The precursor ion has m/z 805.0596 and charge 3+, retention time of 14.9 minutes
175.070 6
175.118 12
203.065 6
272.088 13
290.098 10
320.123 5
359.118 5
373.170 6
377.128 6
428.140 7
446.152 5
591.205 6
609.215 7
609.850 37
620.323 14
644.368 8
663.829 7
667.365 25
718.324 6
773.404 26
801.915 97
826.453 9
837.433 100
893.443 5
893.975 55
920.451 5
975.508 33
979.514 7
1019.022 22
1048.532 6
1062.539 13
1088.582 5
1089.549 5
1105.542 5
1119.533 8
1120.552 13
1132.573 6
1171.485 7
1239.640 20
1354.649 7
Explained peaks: 175.070 is b2, 175.118 is y1, 203.065 is int SD, 272.088 is b3-H2O, 290.098 is b3, 359.118 is b4-H2O, 377.128 is b4, 446.152 is b5-H2O, 609.215 is b6-H2O, 609.850 is y10²⁺, 667.365 is y11²⁺, 773.404 is y13²⁺, 801.915 is y14²⁺, 826.453 is y7-NH3, 837.433 is y15²⁺, 893.975 is y16²⁺, 975.508 is y17²⁺, 1019.022 is y18²⁺, 1062.539 is y19²⁺, 1088.582 is y9-NH3
Top hit: SSDSSYLAGPDDIYVSPSQIRR - very strong, 99%
PTMs: none
Matched intensity: 76%
Cleavages seen: 11 of 21
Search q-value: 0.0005

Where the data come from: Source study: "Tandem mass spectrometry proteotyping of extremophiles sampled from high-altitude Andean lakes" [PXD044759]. The proteins were cleaved with trypsin. The mass spectrometer used for acquisition was Q Exactive HF.